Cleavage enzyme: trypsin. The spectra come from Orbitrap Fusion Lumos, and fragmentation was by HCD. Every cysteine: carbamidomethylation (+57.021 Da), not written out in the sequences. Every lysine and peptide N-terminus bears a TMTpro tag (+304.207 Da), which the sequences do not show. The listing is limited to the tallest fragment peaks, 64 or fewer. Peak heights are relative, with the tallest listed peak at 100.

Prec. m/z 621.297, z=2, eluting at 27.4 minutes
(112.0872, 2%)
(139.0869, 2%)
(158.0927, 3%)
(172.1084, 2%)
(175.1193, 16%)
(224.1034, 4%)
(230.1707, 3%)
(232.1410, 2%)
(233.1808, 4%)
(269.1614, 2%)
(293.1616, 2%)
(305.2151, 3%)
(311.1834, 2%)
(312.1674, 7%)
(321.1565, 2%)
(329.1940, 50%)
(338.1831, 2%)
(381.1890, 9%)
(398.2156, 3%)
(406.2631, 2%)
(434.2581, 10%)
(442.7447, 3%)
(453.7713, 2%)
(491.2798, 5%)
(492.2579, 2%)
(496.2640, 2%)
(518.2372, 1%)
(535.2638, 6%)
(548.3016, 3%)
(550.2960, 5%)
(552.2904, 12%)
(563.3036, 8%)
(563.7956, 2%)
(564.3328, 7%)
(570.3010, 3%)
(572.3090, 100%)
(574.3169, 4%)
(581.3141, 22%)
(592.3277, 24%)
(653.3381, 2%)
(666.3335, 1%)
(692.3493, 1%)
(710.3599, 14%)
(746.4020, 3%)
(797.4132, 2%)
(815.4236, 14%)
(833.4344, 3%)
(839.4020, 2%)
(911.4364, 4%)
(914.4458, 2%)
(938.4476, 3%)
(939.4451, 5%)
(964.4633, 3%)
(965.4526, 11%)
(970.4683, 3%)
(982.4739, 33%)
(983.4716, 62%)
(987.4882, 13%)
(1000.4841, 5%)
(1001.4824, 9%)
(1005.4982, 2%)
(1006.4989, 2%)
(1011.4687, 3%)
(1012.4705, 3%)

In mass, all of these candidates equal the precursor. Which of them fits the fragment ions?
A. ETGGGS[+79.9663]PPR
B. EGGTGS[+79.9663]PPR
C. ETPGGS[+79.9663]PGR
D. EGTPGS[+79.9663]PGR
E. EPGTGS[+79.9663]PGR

Option D.

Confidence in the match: very strong, 99%
Annotated peaks:
* 572.3090 = precursor-H3PO4++
* 329.1940 = y3
* 592.3277 = b3
* 175.1193 = y1
* 815.4236 = b6-H3PO4
* 710.3599 = y8-H3PO4
* 552.2904 = y6-H3PO4
* 434.2581 = b1
* 564.3328 = a3
* 312.1674 = y3-NH3
* 491.2798 = b2
* 574.3169 = b3-H2O
* 158.0927 = y1-NH3
* 398.2156 = y4-H3PO4
* 746.4020 = b5
* 305.2151 = cleaved tag
* 406.2631 = a1
* 311.1834 = y3-H2O
* 112.0872 = Imm-R-NH3
* 232.1410 = y2
* 653.3381 = y7-H3PO4